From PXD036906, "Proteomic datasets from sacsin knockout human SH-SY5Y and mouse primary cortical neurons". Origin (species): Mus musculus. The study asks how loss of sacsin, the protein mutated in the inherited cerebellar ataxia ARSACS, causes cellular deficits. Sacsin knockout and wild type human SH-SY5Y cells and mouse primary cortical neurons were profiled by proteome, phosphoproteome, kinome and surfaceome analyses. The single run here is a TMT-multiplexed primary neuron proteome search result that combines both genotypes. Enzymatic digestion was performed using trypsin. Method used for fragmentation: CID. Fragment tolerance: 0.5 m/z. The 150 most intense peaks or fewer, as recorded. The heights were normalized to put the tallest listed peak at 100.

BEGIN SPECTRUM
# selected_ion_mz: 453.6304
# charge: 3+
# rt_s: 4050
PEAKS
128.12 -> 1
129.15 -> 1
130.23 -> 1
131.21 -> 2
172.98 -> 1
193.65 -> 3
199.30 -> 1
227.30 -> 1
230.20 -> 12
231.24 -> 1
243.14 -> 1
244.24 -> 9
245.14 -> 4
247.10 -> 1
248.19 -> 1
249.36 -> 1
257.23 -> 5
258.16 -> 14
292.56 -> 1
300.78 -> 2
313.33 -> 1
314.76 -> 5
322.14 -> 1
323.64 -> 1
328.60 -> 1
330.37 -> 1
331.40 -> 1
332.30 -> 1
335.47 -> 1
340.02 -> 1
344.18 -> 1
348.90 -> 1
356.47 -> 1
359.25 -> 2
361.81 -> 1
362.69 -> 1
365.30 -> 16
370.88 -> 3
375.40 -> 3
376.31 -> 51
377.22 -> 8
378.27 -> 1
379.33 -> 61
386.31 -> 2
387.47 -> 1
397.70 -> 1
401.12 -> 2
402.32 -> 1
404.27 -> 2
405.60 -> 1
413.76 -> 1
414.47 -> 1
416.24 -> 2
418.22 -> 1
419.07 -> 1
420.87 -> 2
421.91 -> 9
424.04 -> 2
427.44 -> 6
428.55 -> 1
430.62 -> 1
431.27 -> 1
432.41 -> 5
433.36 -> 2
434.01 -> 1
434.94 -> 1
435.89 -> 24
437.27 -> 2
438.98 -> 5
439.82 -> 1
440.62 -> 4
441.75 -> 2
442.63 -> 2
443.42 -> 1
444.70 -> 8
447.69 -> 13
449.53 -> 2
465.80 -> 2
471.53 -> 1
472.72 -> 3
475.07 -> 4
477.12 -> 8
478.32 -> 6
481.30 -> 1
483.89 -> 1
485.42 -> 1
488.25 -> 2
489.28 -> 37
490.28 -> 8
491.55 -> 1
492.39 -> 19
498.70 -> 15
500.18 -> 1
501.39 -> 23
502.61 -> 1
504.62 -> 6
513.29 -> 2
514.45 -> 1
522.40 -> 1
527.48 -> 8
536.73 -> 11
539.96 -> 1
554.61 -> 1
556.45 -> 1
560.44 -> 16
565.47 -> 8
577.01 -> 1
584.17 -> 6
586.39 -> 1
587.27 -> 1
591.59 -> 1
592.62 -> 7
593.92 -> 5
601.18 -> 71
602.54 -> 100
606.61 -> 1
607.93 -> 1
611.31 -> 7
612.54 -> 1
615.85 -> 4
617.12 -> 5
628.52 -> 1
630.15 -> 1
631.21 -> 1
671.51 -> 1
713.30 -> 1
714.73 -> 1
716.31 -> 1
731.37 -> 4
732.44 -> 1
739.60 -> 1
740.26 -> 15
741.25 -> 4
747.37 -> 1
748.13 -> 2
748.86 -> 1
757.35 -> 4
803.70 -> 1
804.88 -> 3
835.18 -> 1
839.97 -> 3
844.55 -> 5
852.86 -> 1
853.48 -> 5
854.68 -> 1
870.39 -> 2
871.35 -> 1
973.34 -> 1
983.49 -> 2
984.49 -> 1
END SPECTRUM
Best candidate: (tmt)-RELELLK(tmt)
Confidence: 0.35
Close rivals: (tmt)-RELEILK(tmt) - 0.30; (tmt)-REIEILK(tmt) - 0.30
I/L variants: identical fragment masses.
Annotation, assuming the first: y1 376.31; y2 489.28; y3 602.54; y4 731.37; y5 844.55; b2²⁺ 258.16; b3²⁺ 314.76; b4 757.35; b4²⁺ 379.33; b5²⁺ 435.89; b6²⁺ 492.39; p-H2O³⁺ 447.69; y1 13C 377.22; y2 13C 490.28; y4 13C 732.44